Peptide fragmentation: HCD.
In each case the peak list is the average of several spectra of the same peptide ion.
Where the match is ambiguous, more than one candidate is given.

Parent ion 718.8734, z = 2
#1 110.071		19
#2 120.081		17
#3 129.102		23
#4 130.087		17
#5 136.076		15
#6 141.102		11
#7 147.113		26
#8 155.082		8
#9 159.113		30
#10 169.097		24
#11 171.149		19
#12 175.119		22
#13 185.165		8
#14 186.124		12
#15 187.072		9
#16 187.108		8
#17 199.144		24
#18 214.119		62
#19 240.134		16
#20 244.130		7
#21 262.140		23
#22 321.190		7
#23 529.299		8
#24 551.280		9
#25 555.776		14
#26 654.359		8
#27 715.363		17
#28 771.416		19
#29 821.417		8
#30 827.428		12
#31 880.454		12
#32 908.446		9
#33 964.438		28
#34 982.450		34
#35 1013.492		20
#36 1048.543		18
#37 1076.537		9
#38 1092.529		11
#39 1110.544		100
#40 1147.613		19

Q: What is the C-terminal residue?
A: That is lysine (K).

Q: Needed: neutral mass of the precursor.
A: 1435.732 Da, where the mass equals 2 times (m/z − 1.00728).

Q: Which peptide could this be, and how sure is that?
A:
#1 GGVIPGEYIPAVDK plus a sodium ion in place of a proton (+21.982 Da), site not determined 0.99

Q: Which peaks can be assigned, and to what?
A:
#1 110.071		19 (unassigned)
#2 120.081		17 (unassigned)
#3 129.102		23 (y1-H2O)
#4 130.087		17 (y1-NH3)
#5 136.076		15 (Imm-Y)
#6 141.102		11 (PA-CO internal)
#7 147.113		26 (y1)
#8 155.082		8 (PG internal)
#9 159.113		30 (unassigned)
#10 169.097		24 (PA internal)
#11 171.149		19 (unassigned)
#12 175.119		22 (unassigned)
#13 185.165		8 (unassigned)
#14 186.124		12 (a3)
#15 187.072		9 (unassigned)
#16 187.108		8 (unassigned)
#17 199.144		24 (unassigned)
#18 214.119		62 (b3)
#19 240.134		16 (unassigned)
#20 244.130		7 (y2-H2O)
#21 262.140		23 (y2)
#22 321.190		7 (unassigned)
#23 529.299		8 (y5)
#24 551.280		9 (unassigned)
#25 555.776		14 (y10^2)
#26 654.359		8 (unassigned)
#27 715.363		17 (unassigned)
#28 771.416		19 (unassigned)
#29 821.417		8 (unassigned)
#30 827.428		12 (unassigned)
#31 880.454		12 (a9)
#32 908.446		9 (b9)
#33 964.438		28 (unassigned)
#34 982.450		34 (unassigned)
#35 1013.492		20 (y9)
#36 1048.543		18 (a11)
#37 1076.537		9 (b11)
#38 1092.529		11 (y10-H2O)
#39 1110.544		100 (y10)
#40 1147.613		19 (unassigned)